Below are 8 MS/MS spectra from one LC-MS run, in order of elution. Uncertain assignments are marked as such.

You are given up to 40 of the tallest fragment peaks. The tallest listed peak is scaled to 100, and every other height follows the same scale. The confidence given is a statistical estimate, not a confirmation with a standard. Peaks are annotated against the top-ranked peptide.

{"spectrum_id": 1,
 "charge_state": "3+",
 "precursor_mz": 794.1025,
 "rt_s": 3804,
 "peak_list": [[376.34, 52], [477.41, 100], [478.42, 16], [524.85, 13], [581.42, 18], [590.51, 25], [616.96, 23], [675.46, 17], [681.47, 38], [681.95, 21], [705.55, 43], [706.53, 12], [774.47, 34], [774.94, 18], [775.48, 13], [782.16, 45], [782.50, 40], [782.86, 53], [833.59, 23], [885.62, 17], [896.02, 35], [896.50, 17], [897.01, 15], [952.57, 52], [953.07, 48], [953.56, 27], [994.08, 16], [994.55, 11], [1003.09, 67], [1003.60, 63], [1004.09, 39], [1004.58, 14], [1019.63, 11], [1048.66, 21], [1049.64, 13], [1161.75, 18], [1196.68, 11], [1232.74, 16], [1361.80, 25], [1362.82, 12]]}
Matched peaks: 376.34 = y1, 477.41 = y2, 590.51 = y3, 705.55 = y4, 833.59 = y5, 1019.63 = y6, 675.46 = b4, 885.62 = b6, 1048.66 = b7, 524.85 = b7 2+, 1161.75 = b8, 581.42 = b8 2+, 1232.74 = b9, 616.96 = b9 2+, 1361.80 = b10, 681.47 = b10 2+, 774.47 = b11 2+, 896.02 = b13 2+, 952.57 = b14 2+, 1003.09 = b15 2+, 994.08 = b15-H2O 2+, 478.42 = y2 isotope, 706.53 = y4 isotope, 1049.64 = b7 isotope, 1362.82 = b10 isotope
Rank 1: [+229.1629]-LM[+15.9949]NAPLYLAEWQN[+0.9840]ITK[+229.1629] - confident

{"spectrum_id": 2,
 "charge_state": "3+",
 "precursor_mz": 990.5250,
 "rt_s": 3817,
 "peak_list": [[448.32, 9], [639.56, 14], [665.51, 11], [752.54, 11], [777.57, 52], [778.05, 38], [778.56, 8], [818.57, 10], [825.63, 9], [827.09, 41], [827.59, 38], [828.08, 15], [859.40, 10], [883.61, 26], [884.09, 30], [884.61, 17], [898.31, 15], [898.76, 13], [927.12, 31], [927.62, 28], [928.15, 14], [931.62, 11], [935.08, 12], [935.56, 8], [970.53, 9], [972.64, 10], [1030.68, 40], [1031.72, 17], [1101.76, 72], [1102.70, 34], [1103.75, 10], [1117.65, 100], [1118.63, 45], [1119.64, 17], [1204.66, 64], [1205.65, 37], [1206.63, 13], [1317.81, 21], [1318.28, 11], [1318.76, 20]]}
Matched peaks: 448.32 = y3, 1117.65 = y10, 1204.66 = y11, 1317.81 = y12, 935.08 = y17 2+, 970.53 = y18 2+, 818.57 = b5, 931.62 = b6, 1030.68 = b7, 1101.76 = b8, 777.57 = b12 2+, 827.09 = b13 2+, 883.61 = b14 2+, 927.12 = b15 2+, 1318.28 = b23 2+, 1031.72 = b7 isotope, 1102.70 = b8 isotope, 1118.63 = y10 isotope, 1205.65 = y11 isotope
Rank 1: [+229.1629]-AAPYWIVAPQNLVLSPGEN[+0.9840]GTLIC[+57.0215]R - likely

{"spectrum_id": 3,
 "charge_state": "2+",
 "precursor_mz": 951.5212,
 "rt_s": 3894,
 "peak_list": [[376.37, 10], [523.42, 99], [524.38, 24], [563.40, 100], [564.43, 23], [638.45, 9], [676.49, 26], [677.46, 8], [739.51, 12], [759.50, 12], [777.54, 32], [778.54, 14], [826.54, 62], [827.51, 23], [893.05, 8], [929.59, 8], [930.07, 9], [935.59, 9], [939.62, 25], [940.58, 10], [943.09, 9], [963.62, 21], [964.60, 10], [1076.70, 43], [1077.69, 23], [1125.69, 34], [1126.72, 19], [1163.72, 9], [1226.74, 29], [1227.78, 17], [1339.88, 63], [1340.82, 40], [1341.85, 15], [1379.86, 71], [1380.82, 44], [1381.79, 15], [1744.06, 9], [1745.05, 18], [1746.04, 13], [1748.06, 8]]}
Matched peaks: 376.37 = y1, 523.42 = y2, 638.45 = y3, 739.51 = y4, 826.54 = y5, 939.62 = y6, 1125.69 = y7, 1226.74 = y8, 1339.88 = y9, 563.40 = b3, 676.49 = b4, 777.54 = b5, 963.62 = b6, 1076.70 = b7, 1163.72 = b8, 1379.86 = b10, 759.50 = b5-H2O, 935.59 = a6, 524.38 = y2 isotope, 564.43 = b3 isotope, 677.46 = b4 isotope, 778.54 = b5 isotope, 827.51 = y5 isotope, 940.58 = y6 isotope, 964.60 = b6 isotope, 1077.69 = b7 isotope, 1126.72 = y7 isotope, 1227.78 = y8 isotope, 1340.82 = y9 isotope, 1380.82 = b10 isotope
Rank 1: [+229.1629]-AFN[+0.9840]LTWISTDFK[+229.1629] - confident

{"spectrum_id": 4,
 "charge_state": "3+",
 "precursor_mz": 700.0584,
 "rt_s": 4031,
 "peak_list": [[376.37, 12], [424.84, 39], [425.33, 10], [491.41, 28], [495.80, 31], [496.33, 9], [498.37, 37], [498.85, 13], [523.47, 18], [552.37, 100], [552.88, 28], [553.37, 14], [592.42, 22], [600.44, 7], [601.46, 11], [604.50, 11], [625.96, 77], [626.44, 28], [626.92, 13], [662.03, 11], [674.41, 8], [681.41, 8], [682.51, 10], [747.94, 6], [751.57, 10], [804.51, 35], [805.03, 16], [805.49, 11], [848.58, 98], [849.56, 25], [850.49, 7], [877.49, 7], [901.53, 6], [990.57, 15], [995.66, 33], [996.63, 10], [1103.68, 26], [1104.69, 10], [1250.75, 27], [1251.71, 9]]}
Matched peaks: 376.37 = y1, 491.41 = y2, 604.50 = y3, 751.57 = y4, 848.58 = y5, 424.84 = y5 2+, 995.66 = y6, 498.37 = y6 2+, 877.49 = b6, 990.57 = b7, 495.80 = b7 2+, 1103.68 = b8, 552.37 = b8 2+, 1250.75 = b9, 625.96 = b9 2+, 674.41 = b10 2+, 747.94 = b11 2+, 804.51 = b12 2+, 996.63 = y6 isotope, 1104.69 = b8 isotope, 1251.71 = b9 isotope
Rank 1: [+229.1629]-MTQESALIFPFLN[+0.9840]K[+229.1629] - confident

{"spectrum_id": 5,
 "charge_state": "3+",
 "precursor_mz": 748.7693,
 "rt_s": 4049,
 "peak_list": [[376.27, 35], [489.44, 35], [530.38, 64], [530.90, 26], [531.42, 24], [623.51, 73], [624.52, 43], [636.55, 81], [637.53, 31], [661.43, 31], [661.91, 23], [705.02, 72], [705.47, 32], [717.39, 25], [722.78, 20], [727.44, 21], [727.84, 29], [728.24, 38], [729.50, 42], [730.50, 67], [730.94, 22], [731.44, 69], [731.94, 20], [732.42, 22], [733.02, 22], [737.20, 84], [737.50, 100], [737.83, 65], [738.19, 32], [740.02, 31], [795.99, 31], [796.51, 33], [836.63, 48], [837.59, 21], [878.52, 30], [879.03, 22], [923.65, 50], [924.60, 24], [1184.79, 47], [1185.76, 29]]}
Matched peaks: 376.27 = y1, 489.44 = y2, 636.55 = y3, 836.63 = y5, 923.65 = y6, 530.90 = y7 2+, 729.50 = b5, 1184.79 = b9, 661.43 = b10 2+, 705.02 = b11 2+, 878.52 = b14 2+, 637.53 = y3 isotope, 837.59 = y5 isotope, 924.60 = y6 isotope, 1185.76 = b9 isotope
Rank 1: [+229.1629]-LSALDNLLN[+0.9840]HSSIFLK[+229.1629] - possible; [+229.1629]-LSALDN[+0.9840]LLNHSSIFLK[+229.1629] - unlikely

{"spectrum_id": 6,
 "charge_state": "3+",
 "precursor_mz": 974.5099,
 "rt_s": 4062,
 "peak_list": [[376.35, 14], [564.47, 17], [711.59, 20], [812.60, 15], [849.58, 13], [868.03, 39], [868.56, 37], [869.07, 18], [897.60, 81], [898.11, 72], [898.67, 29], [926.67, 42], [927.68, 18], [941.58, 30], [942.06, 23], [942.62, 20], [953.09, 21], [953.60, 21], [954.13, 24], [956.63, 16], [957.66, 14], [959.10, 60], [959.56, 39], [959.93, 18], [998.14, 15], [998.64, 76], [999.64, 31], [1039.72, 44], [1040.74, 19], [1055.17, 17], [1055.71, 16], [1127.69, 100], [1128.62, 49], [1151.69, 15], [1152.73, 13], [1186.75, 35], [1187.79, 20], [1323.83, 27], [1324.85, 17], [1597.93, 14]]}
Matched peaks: 376.35 = y1, 564.47 = y3, 711.59 = y4, 812.60 = y5, 926.67 = y6, 1039.72 = y7, 1186.75 = y8, 1323.83 = y9, 897.60 = y13 2+, 998.64 = b6, 1127.69 = b7, 1597.93 = b11, 868.03 = b12 2+, 941.58 = b13 2+, 998.14 = b14 2+, 1055.17 = b15 2+, 953.09 = y14-H2O 2+, 927.68 = y6 isotope, 999.64 = b6 isotope, 1040.74 = y7 isotope, 1128.62 = b7 isotope, 1187.79 = y8 isotope, 1324.85 = y9 isotope
Rank 1: [+229.1629]-YFEITDEPPYIHFLNTFTSK[+229.1629] selected as M+1 - probable

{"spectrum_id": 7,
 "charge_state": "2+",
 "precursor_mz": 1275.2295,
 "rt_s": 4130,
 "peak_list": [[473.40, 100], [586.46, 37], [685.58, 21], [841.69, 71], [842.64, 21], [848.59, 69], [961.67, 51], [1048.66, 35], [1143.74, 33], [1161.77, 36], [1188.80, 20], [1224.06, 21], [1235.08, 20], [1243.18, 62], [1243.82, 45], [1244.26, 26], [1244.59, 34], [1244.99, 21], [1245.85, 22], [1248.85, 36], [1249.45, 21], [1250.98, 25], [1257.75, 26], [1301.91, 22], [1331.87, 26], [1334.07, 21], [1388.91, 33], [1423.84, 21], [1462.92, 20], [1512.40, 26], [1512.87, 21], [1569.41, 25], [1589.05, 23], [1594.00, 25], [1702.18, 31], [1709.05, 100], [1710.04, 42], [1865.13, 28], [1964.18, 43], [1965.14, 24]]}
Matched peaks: 473.40 = y2, 586.46 = y3, 685.58 = y4, 841.69 = y6, 1301.91 = y10, 1388.91 = y11, 1589.05 = y13, 1702.18 = y14, 848.59 = b5, 961.67 = b6, 1048.66 = b7, 1161.77 = b8, 1248.85 = b9, 1594.00 = b12, 1709.05 = b13, 1865.13 = b15, 1964.18 = b16, 1143.74 = b8-H2O, 1331.87 = b10-H2O, 1462.92 = b11-H2O, 842.64 = y6 isotope, 1710.04 = b13 isotope, 1965.14 = b16 isotope
Rank 1: [+229.1629]-LVQYN[+0.9840]ISLSTMIDGVVLPK[+229.1629] - likely; [+229.1629]-LVQ[+0.9840]YNISLSTMIDGVVLPK[+229.1629] - unlikely

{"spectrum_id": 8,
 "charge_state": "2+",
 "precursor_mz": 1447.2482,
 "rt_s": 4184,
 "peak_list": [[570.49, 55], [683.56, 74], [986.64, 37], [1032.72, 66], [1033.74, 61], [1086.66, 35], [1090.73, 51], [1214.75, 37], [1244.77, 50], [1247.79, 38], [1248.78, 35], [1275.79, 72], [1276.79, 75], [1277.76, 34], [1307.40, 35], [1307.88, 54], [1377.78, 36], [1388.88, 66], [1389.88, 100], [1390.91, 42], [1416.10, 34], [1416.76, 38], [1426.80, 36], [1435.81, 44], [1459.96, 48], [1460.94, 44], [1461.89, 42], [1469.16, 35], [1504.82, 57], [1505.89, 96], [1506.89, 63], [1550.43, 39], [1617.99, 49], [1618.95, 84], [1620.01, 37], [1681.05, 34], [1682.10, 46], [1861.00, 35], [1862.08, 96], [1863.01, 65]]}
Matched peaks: 1086.66 = y7, 1214.75 = y8, 1377.78 = y9, 1505.89 = y11, 1618.95 = y12, 1862.08 = y14, 570.49 = b4, 683.56 = b5, 1032.72 = b8, 1275.79 = b10, 1388.88 = b11, 1459.96 = b12, 1247.79 = a10, 1460.94 = b12 isotope, 1506.89 = y11 isotope, 1620.01 = y12 isotope, 1863.01 = y14 isotope
Rank 1: [+229.1629]-GALVLGYEGWLAGYQMN[+0.9840]FETSK[+229.1629] - possible; [+229.1629]-GALVLGYEGWLAGYQMNFETSK[+229.1629] selected as M+1 - unlikely

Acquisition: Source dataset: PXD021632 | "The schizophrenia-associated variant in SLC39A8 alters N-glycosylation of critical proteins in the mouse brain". Taxonomy: Mus musculus. Cortex lysed in SDS, S-trap tryptic digestion, N-glycopeptide enrichment by HILIC and multi-lectin (ConA, WGA, RCA120), PNGase F deglycosylation, TMT 10-plex labelling, high-pH fractionation into 15 fractions, Orbitrap Fusion Lumos LC-MS/MS. The sample was digested using trypsin. Spectra from Orbitrap Fusion Lumos, fragmentation method CID. Expect fragment mass errors of up to 0.5 m/z.